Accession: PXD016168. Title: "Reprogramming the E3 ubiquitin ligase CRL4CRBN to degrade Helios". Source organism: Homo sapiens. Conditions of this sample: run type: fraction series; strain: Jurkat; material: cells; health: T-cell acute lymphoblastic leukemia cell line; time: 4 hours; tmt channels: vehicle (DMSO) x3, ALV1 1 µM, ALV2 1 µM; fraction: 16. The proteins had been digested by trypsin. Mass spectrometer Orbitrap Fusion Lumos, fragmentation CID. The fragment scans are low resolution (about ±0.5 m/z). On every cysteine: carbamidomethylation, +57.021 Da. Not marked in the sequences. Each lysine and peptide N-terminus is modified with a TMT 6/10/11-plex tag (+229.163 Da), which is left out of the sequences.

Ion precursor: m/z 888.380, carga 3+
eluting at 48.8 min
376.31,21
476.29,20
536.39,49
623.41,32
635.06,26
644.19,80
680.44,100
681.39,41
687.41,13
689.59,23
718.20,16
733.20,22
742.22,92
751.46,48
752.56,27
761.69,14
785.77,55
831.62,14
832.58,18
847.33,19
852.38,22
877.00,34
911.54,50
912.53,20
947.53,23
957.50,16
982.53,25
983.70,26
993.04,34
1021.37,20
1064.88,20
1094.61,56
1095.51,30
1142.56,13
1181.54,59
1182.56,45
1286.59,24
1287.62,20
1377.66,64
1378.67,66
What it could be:
1) MDPNCSCSPVGSCACAGSCK 0.99
Chemical formula: C97[13C]8H173N29[15N]2O37S6
Backbone bonds with an ion: 15 of 19
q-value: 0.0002
Measured neutral mass: 2662.118 Da
Order not fixed by the main ion series: M1-D2, P3-N4, S6-C7, P9-V10
Matched peaks:
376.31,21 <y1>
476.29,20 <b2>
536.39,49 <y2>
623.41,32 <y3>
635.06,26 <y10-H2O^2>
644.19,80 <y10^2>
680.44,100 <y4>
681.39,41 <y4+i>
687.41,13 <b4>
689.59,23 <b10^2>
718.20,16 <b11^2>
733.20,22 <?>
742.22,92 <y12^2>
751.46,48 <y5>
752.56,27 <y5+i>
761.69,14 <b12^2>
785.77,55 <y13^2>
831.62,14 <?>
832.58,18 <b13-H2O^2>
847.33,19 <b5>
852.38,22 <?>
877.00,34 <b14^2>
911.54,50 <y6>
912.53,20 <y6+i>
947.53,23 <?>
957.50,16 <?>
982.53,25 <y7>
983.70,26 <b16-H2O^2>
993.04,34 <?>
1021.37,20 <b17^2>
1064.88,20 <b18^2>
1094.61,56 <y18^2>
1095.51,30 <?>
1142.56,13 <y8>
1181.54,59 <b8>
1182.56,45 <b8+i>
1286.59,24 <y10>
1287.62,20 <y10+i>
1377.66,64 <b10>
1378.67,66 <b10+i>